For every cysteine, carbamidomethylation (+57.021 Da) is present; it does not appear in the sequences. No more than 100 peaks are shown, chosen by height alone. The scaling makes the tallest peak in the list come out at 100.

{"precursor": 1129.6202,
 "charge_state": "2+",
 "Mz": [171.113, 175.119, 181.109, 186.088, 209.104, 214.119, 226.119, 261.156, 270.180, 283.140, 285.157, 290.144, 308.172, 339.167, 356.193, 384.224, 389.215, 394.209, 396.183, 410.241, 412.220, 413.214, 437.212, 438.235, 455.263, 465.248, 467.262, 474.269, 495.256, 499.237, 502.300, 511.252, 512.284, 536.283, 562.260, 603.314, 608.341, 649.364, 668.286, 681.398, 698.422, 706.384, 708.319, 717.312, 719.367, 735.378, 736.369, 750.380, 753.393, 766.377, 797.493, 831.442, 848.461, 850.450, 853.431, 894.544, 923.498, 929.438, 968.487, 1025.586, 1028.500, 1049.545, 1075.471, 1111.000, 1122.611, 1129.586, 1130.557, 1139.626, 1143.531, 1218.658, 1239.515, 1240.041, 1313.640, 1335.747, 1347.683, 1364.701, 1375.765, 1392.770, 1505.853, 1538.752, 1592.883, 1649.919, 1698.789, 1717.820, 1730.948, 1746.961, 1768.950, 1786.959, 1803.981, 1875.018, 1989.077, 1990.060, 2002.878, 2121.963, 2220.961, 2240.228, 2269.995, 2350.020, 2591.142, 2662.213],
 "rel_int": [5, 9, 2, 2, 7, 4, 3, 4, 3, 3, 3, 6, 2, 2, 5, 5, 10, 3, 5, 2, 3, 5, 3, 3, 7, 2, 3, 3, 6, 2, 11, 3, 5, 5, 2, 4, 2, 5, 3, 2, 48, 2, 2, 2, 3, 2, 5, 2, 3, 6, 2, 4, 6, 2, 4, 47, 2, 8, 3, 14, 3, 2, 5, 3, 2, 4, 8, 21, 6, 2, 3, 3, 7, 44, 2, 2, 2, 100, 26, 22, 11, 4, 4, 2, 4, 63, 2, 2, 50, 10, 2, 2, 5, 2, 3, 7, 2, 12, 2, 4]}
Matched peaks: 171.113 -> b2, 175.119 -> y1, 186.088 -> internal NA, 214.119 -> internal VN, 226.119 -> internal AGP, 270.180 -> b3, 283.140 -> internal AGPG, 285.157 -> internal VNA, 290.144 -> y2, 384.224 -> b4, 389.215 -> y3, 412.220 -> internal PGSLG, 438.235 -> b5-NH3, 455.263 -> b5, 495.256 -> b6-NH3, 502.300 -> y4, 512.284 -> b6, 681.398 -> y6-NH3, 698.422 -> y6, 735.378 -> b9-H2O, 736.369 -> b9-NH3, 753.393 -> b9, 797.493 -> y7, 848.461 -> b10-H2O, 894.544 -> y8, 923.498 -> b11, 1025.586 -> y9, 1139.626 -> y10, 1335.747 -> y12, 1347.683 -> b15-NH3, 1364.701 -> b15, 1392.770 -> y13, 1505.853 -> y14, 1592.883 -> y15, 1649.919 -> y16, 1746.961 -> y17, 1786.959 -> y18-NH3, 1803.981 -> y18, 1875.018 -> y19, 1989.077 -> y20
Candidate: AVVNAGPGSLGPVNMPVPVIVDR
P(correct): 0.98
Mass error: +0.3 ppm | Matched intensity: 70% | From protein: Proline--tRNA ligase (proS, A0A7H8U965) | Species: Enterobacter cloacae | Measured neutral mass: 2257.226 Da

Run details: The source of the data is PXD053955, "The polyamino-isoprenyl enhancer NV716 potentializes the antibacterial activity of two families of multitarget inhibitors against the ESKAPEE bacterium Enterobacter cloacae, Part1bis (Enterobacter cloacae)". The sample derives from Enterobacter cloacae. Conditions of this sample: strain: ATCC 23355; material: cell lysate; extract: streptavidin enrichment of click-labelled proteins. Enzymatic digestion was performed using trypsin. Instrument used: Q Exactive Plus. The peak lists were processed by MaxQuant, which moves fragments of known charge to their 1+ m/z.